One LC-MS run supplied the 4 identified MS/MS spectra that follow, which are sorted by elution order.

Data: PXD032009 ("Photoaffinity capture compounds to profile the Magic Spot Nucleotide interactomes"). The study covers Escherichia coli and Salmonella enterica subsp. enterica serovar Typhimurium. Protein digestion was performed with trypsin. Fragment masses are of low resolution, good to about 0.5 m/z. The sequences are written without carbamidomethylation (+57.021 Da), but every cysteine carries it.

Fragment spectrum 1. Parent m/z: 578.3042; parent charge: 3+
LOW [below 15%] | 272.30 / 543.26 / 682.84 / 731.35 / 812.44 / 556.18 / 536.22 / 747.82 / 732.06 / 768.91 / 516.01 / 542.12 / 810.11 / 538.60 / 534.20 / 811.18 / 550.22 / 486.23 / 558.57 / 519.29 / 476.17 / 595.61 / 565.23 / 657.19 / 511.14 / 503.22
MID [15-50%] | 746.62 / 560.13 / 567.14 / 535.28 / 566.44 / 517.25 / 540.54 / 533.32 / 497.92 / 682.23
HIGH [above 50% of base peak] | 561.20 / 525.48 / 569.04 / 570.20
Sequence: IQKDESFTNRLEPR - 90%
PTMs: none; Organism: Escherichia coli; Precursor neutral mass: 1731.891 Da; Residues the ladder does not order: I1-Q2, D4-E5, F7-E12, P13-R14
What each peak is: 272.30 -> y2, 517.25 -> y8^2+, 560.13 -> y9^2+, 682.23 -> y11^2+, 731.35 -> b12^2+, 746.62 -> y12^2+

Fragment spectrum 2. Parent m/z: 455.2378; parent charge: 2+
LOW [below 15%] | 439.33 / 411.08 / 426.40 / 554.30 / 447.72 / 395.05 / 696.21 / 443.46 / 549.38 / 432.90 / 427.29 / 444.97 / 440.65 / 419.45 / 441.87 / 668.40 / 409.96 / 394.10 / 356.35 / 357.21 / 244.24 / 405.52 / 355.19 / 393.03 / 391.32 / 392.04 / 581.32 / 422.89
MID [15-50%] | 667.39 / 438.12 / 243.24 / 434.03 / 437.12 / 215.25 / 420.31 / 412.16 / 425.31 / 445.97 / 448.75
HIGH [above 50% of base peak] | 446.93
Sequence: IEIYSER - 90%
PTMs: none; Precursor neutral mass: 908.461 Da; Residues the ladder does not order: I1-E2, S5-R7
What each peak is: 215.25 -> a2, 243.24 -> b2, 356.35 -> b3, 391.32 -> y3, 554.30 -> y4, 667.39 -> y5, 668.40 -> y5 13C

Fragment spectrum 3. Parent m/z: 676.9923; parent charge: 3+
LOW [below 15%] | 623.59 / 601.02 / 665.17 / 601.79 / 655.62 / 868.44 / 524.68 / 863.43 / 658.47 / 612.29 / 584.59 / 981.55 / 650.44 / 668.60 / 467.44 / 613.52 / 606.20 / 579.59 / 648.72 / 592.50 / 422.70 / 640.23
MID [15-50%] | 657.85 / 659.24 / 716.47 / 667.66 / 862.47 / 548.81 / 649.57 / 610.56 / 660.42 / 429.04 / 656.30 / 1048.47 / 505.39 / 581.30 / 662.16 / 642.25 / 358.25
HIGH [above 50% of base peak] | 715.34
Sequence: MNKTTEYIDAM(+15.99)PIAASEK - 90%
PTMs: oxidation on M11; Organism: Escherichia coli; Precursor neutral mass: 2027.955 Da; Residues the ladder does not order: M1-Y7, P12-I13, A14-K18
What each peak is: 358.25 -> y7^2+, 467.44 -> y9^2+, 505.39 -> y5, 524.68 -> y10^2+, 548.81 -> b9^2+, 581.30 -> y11^2+, 584.59 -> b10^2+, 657.85 -> b11^2+, 715.34 -> y7, 716.47 -> y7 13C, 862.47 -> y8, 863.43 -> y8 13C, 868.44 -> b7, 981.55 -> b8, 1048.47 -> y10

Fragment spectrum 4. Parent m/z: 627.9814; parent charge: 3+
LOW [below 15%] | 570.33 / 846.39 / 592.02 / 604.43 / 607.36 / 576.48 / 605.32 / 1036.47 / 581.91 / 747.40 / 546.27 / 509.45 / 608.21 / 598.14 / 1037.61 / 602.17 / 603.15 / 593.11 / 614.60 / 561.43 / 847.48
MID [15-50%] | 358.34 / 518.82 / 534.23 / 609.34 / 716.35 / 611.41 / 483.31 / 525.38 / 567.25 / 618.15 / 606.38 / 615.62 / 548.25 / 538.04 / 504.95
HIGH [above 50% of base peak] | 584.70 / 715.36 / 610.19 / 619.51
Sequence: NKTTEYIDAMPIAASEK - 90%
PTMs: none; Organism: Escherichia coli; Precursor neutral mass: 1880.922 Da; Residues the ladder does not order: N1-D8, A13-K17
What each peak is: 358.34 -> y7^2+, 483.31 -> b8^2+, 504.95 -> y5, 518.82 -> b9^2+, 584.70 -> b10^2+, 618.15 -> y6, 715.36 -> y7, 716.35 -> y7 13C, 846.39 -> y8, 847.48 -> y8 13C, 1036.47 -> b9